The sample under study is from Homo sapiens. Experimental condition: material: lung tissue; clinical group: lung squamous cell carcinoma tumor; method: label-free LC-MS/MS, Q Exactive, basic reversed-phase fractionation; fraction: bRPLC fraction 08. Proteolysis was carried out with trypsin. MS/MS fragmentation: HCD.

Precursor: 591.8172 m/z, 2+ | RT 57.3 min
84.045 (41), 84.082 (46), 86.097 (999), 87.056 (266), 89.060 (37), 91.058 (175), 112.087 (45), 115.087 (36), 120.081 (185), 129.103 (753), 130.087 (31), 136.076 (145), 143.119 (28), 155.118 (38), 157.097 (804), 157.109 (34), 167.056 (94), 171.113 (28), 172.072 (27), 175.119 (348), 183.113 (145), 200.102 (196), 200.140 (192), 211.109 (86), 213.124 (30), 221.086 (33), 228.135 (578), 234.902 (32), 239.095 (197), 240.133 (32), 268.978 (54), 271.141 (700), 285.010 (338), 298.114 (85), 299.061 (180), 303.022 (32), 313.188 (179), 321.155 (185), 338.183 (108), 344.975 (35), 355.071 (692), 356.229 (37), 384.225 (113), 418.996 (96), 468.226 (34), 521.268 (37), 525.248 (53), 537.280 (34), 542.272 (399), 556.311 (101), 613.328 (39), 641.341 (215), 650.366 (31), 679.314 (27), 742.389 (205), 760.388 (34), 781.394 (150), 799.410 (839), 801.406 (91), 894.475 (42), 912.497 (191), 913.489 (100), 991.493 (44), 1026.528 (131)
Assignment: (+43.01)-LNLGTVGFYR - confident
Modifications: carbamylation on the N-terminus
Formula: C54H83N15O15
Calculated mass: 1181.6193 Da
Precursor mass error: +0.5 ppm
Matched intensity: 69%
Bond coverage: 8 of 9
Organism: Homo sapiens
Measured neutral mass: 1181.620 Da
Order taken from the database: G7-F8
Peak identities:
86.097 imm L/I
87.056 imm N
112.087 imm R-17
120.081 imm F
129.103 a1
136.076 imm Y
143.119 LG-28 internal
157.097 b1
157.109 y1-18
171.113 LG internal
175.119 y1
200.140 NL-28 internal
228.135 NL internal
271.141 b2
321.155 y2-17
338.183 y2
356.229 a3
384.225 b3
468.226 y3-17
525.248 y4-17
542.272 y4
641.341 y5
742.389 y6
781.394 y7-18
799.410 y7
912.497 y8
991.493 b9-17
1026.528 y9